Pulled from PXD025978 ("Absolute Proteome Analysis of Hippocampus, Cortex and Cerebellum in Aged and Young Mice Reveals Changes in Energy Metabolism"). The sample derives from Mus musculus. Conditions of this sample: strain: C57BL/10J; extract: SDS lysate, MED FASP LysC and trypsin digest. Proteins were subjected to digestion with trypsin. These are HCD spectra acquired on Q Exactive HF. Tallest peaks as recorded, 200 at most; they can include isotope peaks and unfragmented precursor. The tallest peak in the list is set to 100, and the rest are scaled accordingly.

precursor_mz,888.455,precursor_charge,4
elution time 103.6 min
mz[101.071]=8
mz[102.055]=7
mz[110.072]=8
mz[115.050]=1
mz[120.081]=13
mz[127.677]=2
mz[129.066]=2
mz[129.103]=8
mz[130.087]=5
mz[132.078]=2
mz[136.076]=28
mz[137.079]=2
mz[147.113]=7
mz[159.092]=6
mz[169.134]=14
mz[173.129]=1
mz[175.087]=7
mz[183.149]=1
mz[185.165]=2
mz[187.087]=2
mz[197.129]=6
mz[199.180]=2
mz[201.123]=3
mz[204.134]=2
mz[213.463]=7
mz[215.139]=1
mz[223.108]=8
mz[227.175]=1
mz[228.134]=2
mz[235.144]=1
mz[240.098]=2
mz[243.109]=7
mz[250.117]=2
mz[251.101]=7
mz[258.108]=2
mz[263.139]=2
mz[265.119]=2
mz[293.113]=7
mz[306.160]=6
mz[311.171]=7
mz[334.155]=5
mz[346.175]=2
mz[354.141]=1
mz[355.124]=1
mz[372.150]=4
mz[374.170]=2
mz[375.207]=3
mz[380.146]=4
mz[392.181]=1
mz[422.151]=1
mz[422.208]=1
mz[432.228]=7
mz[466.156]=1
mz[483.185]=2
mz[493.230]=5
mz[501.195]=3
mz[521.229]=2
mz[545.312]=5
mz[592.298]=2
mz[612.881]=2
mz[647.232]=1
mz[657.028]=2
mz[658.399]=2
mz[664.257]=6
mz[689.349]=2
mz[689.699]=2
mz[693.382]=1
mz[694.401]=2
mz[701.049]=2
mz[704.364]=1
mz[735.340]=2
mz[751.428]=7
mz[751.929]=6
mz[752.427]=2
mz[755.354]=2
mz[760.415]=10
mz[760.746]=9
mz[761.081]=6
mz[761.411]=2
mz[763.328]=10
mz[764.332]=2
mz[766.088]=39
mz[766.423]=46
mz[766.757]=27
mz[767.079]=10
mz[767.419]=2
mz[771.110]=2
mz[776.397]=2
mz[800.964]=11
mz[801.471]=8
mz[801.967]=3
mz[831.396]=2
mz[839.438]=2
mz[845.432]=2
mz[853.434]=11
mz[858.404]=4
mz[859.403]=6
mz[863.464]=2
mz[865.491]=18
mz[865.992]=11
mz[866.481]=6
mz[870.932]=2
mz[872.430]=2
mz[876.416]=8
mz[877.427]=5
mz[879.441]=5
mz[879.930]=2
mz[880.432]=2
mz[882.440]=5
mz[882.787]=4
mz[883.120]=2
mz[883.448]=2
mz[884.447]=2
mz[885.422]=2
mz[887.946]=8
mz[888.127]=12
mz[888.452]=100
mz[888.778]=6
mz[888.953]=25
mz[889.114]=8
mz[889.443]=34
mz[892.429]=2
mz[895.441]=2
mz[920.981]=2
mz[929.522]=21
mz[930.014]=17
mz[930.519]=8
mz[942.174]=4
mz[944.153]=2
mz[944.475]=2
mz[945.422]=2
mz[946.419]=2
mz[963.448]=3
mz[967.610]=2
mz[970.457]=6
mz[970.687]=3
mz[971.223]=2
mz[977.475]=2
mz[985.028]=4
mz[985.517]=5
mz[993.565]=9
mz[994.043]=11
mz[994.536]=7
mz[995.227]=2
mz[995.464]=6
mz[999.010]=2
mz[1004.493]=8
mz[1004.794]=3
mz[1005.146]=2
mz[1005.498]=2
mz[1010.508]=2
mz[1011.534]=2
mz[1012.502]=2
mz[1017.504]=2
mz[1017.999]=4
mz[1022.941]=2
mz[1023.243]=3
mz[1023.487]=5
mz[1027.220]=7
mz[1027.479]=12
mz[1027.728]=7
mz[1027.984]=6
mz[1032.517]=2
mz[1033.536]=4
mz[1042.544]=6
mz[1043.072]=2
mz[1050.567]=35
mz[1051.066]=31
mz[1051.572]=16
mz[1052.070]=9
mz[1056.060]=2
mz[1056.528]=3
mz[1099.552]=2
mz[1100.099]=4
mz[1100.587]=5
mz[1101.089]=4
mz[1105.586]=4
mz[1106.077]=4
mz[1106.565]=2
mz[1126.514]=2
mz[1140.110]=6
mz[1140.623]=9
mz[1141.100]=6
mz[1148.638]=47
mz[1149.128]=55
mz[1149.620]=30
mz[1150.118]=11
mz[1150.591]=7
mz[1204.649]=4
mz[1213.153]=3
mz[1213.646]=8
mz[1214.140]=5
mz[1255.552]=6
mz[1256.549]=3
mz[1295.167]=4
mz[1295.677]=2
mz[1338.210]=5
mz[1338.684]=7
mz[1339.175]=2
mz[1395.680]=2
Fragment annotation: 147.113 y1 +K | 375.207 y3 +PM | 432.228 y4 +G | 545.312 y5 +L | 658.399 y6 +I | 967.610 y9 +PVI | 612.881 y11++ +TR | 694.401 y12++ +Y | 751.428 y13++ +N | 800.964 y14++ +V | 865.491 y15++ +E | 929.522 y16++ +Q | 993.565 y17++ +Q | 1050.567 y18++ +N | 1100.099 y19++ +V | 1148.638 y20++ +P | 766.088 y20+++ | 1213.153 y21++ +E | 863.464 y22+++ +Y | 1338.210 y23++ +S | 115.050 b2 +GG | 243.109 b3 +Q | 372.150 b4 +E | 501.195 b5 +E | 664.257 b6 +Y | 763.328 b7 +V | 876.416 b8 +L | 963.448 b9 +S | 1126.514 b10 +Y | 1255.552 b11 +E | 129.103 y1-H2O | 130.087 y1-NH3 | 985.028 y17-NH3++ | 1140.110 y20-NH3++ | 1204.649 y21-NH3++ | 354.141 b4-H2O | 355.124 b4-NH3 | 483.185 b5-H2O | 647.232 b6-NH3 | 858.404 b8-H2O | 945.422 b9-H2O | 946.419 b9-NH3 | 888.452 precursor++++ | 169.134 PV-CO internal | 173.129 LS-CO internal | 197.129 PV internal | 199.180 II-CO internal | 201.123 LS internal | 223.108 SY-CO internal | 227.175 II internal | 235.144 YV-CO internal | 240.098 QE-H2O internal | 251.101 SY internal | 258.108 QE internal | 263.139 YV internal | 265.119 YT internal | 293.113 EY internal | 311.171 PVN internal | 374.170 EYV-H2O internal | 380.146 SYE internal | 392.181 EYV internal | 493.230 LSYE internal | 521.229 EEYV internal | 101.071 imm Q | 102.055 imm E | 136.076 imm Y | 137.079 imm Y M+1 | 751.929 y13++ M+1 | 752.427 y13++ M+2 | 764.332 b7 M+1 | 766.423 y20+++ M+1 | 766.757 y20+++ M+2 | 801.471 y14++ M+1 | 801.967 y14++ M+2 | 865.992 y15++ M+1 | 877.427 b8 M+1 | 1051.066 y18++ M+1 | 1051.572 y18++ M+2 | 1052.070 y18++ M+3 | 1256.549 b11 M+1
Potential peptides:
  GGQEEYVLSYEPVNQQEVNYTRPVIILGPMK	high
Formula: C159H248N40O50S; Monoisotopic mass: 3549.7814 Da; Bonds covered: 25 of 30; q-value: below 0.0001; From protein: Disks large homolog 1 (Dlg1, E9Q9H0); Protein positions: 702-732; Observed mass: 3549.791 Da